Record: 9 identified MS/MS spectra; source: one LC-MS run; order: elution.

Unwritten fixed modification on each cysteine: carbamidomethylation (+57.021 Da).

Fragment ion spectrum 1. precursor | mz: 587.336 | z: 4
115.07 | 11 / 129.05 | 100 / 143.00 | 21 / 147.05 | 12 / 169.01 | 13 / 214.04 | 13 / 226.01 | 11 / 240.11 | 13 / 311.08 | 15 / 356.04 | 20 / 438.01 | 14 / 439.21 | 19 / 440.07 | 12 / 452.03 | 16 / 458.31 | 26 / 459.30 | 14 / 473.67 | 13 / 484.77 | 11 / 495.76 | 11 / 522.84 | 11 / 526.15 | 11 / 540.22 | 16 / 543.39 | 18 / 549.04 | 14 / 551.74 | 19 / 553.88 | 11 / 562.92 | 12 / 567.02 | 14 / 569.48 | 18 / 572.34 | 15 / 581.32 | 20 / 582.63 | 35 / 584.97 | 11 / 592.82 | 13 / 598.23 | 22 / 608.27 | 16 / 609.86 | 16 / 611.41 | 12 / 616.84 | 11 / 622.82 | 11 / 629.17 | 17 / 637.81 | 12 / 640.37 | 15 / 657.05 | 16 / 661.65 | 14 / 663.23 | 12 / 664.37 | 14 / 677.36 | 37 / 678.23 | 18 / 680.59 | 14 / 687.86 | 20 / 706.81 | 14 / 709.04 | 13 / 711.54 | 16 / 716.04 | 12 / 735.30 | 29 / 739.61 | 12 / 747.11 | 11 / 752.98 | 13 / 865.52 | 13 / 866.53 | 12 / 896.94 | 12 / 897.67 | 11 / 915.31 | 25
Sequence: AAAAAAKPAAAKPAAAKPAAASKDAGK (high)
Fragment matches: 147.05 [y1], 747.11 [y8], 915.31 [y10], 458.31 [y10^2+], 677.36 [y15^2+], 143.00 [b2], 214.04 [b3], 356.04 [b5], 865.52 [b11], 616.84 [b15^2+], 129.05 [y1-H2O], 581.32 [b14^2+ or b21^3+], 582.63 [precursor-H2O^4+]

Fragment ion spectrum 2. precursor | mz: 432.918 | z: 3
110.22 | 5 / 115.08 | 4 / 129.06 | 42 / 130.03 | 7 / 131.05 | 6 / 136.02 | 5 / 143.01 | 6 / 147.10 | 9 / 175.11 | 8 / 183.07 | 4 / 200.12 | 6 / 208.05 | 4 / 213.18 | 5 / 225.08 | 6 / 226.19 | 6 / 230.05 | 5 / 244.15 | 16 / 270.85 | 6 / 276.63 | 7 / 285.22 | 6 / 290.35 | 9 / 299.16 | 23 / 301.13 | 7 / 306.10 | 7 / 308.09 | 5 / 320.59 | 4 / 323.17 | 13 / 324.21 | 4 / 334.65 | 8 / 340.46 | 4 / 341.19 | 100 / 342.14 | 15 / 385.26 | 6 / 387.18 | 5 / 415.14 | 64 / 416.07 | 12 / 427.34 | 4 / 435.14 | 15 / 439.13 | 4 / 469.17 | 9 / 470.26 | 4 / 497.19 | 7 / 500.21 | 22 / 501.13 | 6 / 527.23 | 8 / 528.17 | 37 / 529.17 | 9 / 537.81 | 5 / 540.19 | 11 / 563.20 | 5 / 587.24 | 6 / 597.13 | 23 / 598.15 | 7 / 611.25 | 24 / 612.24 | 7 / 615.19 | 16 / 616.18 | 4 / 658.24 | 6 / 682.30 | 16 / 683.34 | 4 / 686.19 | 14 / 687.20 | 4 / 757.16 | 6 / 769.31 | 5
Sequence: RSGNLSAAAKPPK (high)
Fragment matches: 147.10 [y1], 244.15 [y2], 341.19 [y3], 469.17 [y4], 540.19 [y5], 611.25 [y6], 306.10 [y6^2+], 682.30 [y7], 769.31 [y8], 385.26 [y8^2+], 301.13 [b3], 415.14 [b4], 528.17 [b5], 615.19 [b6], 308.09 [b6^2+], 686.19 [b7], 323.17 [y3-H2O], 299.16 [b6-H2O^2+], 334.65 [b7-H2O^2+], 500.21 [a5], 129.06 [a1 or y1-H2O], 527.23 [y11^2+ or b11^2+], 416.07 [b4 isotope], 470.26 [y4 isotope], 529.17 [b5 isotope], 612.24 [y6 isotope], 616.18 [b6 isotope], 683.34 [y7 isotope], 687.20 [b7 isotope]

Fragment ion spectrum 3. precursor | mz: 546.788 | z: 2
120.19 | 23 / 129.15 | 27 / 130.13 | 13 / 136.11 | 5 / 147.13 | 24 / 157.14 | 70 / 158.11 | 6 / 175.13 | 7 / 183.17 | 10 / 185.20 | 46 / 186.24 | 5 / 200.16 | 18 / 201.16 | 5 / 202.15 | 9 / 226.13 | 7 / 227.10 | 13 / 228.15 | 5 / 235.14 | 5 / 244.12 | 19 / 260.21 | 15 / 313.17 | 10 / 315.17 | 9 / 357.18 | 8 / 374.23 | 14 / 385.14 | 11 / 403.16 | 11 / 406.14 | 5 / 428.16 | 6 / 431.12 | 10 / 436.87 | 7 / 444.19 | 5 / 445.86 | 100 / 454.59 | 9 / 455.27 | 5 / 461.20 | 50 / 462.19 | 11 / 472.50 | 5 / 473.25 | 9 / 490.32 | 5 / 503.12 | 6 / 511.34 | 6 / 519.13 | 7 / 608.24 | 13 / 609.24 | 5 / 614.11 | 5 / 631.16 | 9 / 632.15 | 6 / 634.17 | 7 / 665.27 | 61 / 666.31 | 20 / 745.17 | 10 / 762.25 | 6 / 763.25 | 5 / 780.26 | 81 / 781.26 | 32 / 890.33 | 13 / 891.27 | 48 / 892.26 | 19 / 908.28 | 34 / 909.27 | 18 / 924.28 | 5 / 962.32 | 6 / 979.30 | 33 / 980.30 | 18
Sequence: LAQDGFSNIK (high)
Fragment matches: 147.13 [y1], 260.21 [y2], 374.23 [y3], 461.20 [y4], 608.24 [y5], 665.27 [y6], 780.26 [y7], 908.28 [y8], 454.59 [y8^2+], 979.30 [y9], 490.32 [y9^2+], 185.20 [b2], 313.17 [b3], 428.16 [b4], 129.15 [y1-H2O], 357.18 [y3-NH3], 444.19 [y4-NH3], 762.25 [y7-H2O], 890.33 [y8-H2O], 962.32 [y9-NH3], 614.11 [b6-H2O], 157.14 [a2], 120.19 [immonium F], 462.19 [y4 isotope], 609.24 [y5 isotope], 666.31 [y6 isotope], 781.26 [y7 isotope], 909.27 [y8 isotope], 980.30 [y9 isotope]

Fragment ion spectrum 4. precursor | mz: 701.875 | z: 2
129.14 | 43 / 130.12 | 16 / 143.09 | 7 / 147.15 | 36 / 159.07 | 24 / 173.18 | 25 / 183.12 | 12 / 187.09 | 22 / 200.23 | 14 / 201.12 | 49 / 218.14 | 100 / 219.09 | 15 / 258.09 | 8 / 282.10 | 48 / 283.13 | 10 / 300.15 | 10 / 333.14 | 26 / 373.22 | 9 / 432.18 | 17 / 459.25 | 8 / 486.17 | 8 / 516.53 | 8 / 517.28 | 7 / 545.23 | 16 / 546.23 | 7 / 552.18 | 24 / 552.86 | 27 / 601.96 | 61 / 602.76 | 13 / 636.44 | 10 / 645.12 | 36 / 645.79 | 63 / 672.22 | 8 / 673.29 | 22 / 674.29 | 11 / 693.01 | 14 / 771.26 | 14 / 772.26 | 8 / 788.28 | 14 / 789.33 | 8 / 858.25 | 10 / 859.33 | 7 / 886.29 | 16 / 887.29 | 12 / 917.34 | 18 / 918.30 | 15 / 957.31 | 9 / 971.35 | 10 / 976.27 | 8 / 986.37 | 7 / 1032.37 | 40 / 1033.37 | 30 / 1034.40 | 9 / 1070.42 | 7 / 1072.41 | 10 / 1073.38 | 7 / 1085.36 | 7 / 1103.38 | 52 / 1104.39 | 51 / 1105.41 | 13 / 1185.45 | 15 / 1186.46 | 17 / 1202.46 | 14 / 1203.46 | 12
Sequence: ISVADEDKLVDAK (high)
Fragment matches: 147.15 [y1], 218.14 [y2], 333.14 [y3], 432.18 [y4], 545.23 [y5], 673.29 [y6], 788.28 [y7], 917.34 [y8], 459.25 [y8^2+], 1032.37 [y9], 516.53 [y9^2+], 1103.38 [y10], 552.18 [y10^2+], 1202.46 [y11], 601.96 [y11^2+], 645.79 [y12^2+], 201.12 [b2], 300.15 [b3], 486.17 [b5], 858.25 [b8], 971.35 [b9], 1070.42 [b10], 1185.45 [b11], 129.14 [y1-H2O], 771.26 [y7-NH3], 1085.36 [y10-H2O], 183.12 [b2-H2O], 282.10 [b3-H2O], 173.18 [a2], 693.01 [precursor-H2O^2+], 546.23 [y5 isotope], 674.29 [y6 isotope], 772.26 [y7-NH3 isotope], 789.33 [y7 isotope], 859.33 [b8 isotope], 1033.37 [y9 isotope], 1203.46 [y11 isotope]

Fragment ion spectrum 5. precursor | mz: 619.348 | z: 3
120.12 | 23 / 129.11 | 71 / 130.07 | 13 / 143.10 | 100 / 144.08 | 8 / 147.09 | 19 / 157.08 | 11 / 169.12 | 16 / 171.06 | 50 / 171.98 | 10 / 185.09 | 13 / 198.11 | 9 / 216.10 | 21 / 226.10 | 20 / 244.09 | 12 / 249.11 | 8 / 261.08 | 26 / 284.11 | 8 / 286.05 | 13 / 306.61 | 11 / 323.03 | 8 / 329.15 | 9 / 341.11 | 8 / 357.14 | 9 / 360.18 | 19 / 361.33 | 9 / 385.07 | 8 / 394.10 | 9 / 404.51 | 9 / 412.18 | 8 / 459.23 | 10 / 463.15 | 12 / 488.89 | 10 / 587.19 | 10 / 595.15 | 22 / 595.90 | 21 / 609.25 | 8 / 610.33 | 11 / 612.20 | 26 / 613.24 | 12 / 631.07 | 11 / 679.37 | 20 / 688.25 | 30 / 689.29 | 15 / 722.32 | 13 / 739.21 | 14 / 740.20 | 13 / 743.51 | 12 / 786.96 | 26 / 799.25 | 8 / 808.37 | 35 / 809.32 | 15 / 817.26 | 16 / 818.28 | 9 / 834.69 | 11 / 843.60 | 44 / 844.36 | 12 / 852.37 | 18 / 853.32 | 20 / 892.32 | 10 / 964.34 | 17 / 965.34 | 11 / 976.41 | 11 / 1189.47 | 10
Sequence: AVISKPAPQFEGTAVVNK (high)
Fragment matches: 147.09 [y1], 261.08 [y2], 360.18 [y3], 459.23 [y4], 688.25 [y7], 817.26 [y8], 964.34 [y9], 1189.47 [y11], 595.15 [y11^2+], 679.37 [y13^2+], 743.51 [y14^2+], 786.96 [y15^2+], 843.60 [y16^2+], 171.06 [b2], 284.11 [b3], 892.32 [b9], 129.11 [y1-H2O], 244.09 [y2-NH3], 799.25 [y8-H2O], 143.10 [a2], 631.07 [y12^2+ or y6], 120.12 [immonium F], 689.29 [y7 isotope], 818.28 [y8 isotope], 965.34 [y9 isotope]

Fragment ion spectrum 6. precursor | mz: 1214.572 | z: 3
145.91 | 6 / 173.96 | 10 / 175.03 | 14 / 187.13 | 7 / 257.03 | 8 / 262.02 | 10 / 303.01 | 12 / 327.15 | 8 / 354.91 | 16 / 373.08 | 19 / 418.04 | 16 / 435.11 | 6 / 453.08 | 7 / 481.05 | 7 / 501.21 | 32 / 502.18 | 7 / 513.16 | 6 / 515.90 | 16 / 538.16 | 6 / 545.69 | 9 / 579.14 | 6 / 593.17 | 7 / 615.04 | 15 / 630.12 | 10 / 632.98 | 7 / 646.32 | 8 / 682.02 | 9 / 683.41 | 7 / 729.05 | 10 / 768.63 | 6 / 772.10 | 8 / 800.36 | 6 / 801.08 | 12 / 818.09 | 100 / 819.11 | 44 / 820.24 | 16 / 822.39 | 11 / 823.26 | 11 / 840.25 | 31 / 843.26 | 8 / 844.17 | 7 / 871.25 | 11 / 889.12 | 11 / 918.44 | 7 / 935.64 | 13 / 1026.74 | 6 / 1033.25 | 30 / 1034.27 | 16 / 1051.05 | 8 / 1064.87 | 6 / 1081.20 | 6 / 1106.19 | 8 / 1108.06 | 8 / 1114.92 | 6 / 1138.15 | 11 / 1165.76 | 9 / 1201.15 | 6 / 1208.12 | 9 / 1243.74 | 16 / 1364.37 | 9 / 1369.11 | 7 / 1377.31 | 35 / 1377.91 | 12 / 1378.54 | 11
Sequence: (ac)-MEDQSNAAPAVAAENGGNTAQEVSSTTQPIEPTKR (fairly high)
Fragment matches: 175.03 [y1], 501.21 [y4], 630.12 [y5], 840.25 [y7], 682.02 [y19^3+], 1051.05 [y20^2+], 1108.06 [y21^2+], 1208.12 [y23^2+], 1243.74 [y24^2+], 1377.31 [y27^2+], 918.44 [y27^3+], 173.96 [b1], 418.04 [b3], 632.98 [b5], 818.09 [b7], 889.12 [b8], 935.64 [b19^2+], 822.39 [y7-H2O], 615.04 [b5-H2O], 729.05 [b6-H2O], 801.08 [b7-NH3], 871.25 [b8-H2O], 145.91 [a1], 303.01 [y2 or b2], 502.18 [y4 isotope], 819.11 [b7 isotope]

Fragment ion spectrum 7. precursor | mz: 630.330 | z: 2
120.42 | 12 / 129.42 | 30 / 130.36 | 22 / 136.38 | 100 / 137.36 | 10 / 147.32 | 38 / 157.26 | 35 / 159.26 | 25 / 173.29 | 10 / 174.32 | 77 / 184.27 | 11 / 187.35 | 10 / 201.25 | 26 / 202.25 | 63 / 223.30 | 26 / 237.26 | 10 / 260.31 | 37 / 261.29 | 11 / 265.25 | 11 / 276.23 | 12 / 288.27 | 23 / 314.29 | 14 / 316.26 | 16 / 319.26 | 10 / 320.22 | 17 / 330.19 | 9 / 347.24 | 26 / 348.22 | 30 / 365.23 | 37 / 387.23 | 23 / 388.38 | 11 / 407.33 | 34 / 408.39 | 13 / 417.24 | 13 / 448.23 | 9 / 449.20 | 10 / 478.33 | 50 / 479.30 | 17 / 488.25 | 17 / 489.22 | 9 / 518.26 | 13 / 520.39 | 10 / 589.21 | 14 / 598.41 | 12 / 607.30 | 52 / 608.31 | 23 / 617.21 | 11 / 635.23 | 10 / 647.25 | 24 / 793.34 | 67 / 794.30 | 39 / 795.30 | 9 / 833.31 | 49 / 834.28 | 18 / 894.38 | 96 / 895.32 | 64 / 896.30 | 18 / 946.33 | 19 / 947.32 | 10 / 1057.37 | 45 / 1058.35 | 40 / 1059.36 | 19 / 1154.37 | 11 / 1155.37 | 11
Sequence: EALLWELEEK (high)
Fragment matches: 147.32 [y1], 276.23 [y2], 518.26 [y4], 647.25 [y5], 833.31 [y6], 417.24 [y6^2+], 946.33 [y7], 201.25 [b2], 314.29 [b3], 387.23 [y3-H2O], 173.29 [a2], 159.26 [immonium W], 834.28 [y6 isotope], 947.32 [y7 isotope]

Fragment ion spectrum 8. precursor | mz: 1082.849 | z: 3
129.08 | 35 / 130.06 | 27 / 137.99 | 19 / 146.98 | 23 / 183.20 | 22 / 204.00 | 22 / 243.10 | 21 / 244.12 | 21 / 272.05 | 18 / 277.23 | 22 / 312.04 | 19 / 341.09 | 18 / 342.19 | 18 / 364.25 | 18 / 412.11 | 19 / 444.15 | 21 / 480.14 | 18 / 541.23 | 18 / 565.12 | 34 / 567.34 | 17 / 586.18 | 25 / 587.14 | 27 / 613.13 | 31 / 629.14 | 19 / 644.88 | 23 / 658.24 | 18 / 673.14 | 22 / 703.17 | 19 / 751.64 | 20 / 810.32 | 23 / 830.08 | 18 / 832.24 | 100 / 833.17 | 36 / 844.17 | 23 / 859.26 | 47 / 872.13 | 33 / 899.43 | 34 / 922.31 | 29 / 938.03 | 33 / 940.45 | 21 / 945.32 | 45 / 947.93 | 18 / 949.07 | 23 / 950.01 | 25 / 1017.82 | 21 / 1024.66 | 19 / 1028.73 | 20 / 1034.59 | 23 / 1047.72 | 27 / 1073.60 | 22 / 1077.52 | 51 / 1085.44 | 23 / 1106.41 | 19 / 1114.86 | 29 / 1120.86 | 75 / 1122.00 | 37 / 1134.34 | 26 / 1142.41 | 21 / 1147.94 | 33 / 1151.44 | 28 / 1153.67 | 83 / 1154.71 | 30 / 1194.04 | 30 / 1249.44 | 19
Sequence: KGETGICIFAGDVTPVDIMCHLPAVCEEK (fairly high)
Fragment matches: 146.98 [y1], 565.12 [y4], 832.24 [y7], 945.32 [y8], 899.43 [y15^2+], 950.01 [y16^2+], 1085.44 [y19^2+], 1120.86 [y20^2+], 586.18 [b6], 859.26 [b8], 1077.52 [b10], 1134.34 [b11], 1249.44 [b12], 1151.44 [b21^2+], 1142.41 [b21-H2O^2+], 1106.41 [a11], 833.17 [y7 isotope]

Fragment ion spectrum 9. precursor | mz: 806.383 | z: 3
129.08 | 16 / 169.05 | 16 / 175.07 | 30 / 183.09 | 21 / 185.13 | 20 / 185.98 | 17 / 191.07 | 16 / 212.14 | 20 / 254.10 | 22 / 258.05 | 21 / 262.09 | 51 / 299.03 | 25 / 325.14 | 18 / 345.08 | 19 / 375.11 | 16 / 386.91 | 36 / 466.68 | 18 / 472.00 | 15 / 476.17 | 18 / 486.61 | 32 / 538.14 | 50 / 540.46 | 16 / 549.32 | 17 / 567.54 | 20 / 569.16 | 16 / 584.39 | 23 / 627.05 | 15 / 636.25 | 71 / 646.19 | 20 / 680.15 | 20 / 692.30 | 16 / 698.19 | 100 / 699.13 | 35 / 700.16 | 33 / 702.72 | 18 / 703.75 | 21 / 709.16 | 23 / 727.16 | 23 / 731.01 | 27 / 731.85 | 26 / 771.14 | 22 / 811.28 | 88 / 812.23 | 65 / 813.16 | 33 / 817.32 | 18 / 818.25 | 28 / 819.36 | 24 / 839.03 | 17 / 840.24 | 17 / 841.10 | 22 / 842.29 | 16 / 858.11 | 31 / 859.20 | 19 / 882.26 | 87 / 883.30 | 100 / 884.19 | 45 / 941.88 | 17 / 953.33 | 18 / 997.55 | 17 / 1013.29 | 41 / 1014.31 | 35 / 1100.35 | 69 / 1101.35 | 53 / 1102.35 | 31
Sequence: LSAPCESLLAGSMSMALCYISR (fairly high)
Fragment matches: 175.07 [y1], 262.09 [y2], 375.11 [y3], 538.14 [y4], 698.19 [y5], 811.28 [y6], 882.26 [y7], 1013.29 [y8], 1100.35 [y9], 858.11 [b8], 702.72 [b14^2+], 680.15 [y5-H2O], 254.10 [b3-H2O], 727.16 [b7-H2O], 953.33 [b9-H2O], 699.13 [y5 isotope], 859.20 [b8 isotope], 1101.35 [y9 isotope]

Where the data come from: Species in the dataset: Drosophila melanogaster and Homo sapiens. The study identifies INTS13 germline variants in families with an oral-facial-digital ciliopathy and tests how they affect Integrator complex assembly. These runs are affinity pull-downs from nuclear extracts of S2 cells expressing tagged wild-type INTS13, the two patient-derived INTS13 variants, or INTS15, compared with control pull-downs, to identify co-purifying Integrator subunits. Conditions of this sample: strain: S2. Digested with trypsin. Mass spectrometer: Orbitrap Fusion. Fragments were measured at unit resolution, so match them within 0.5 m/z.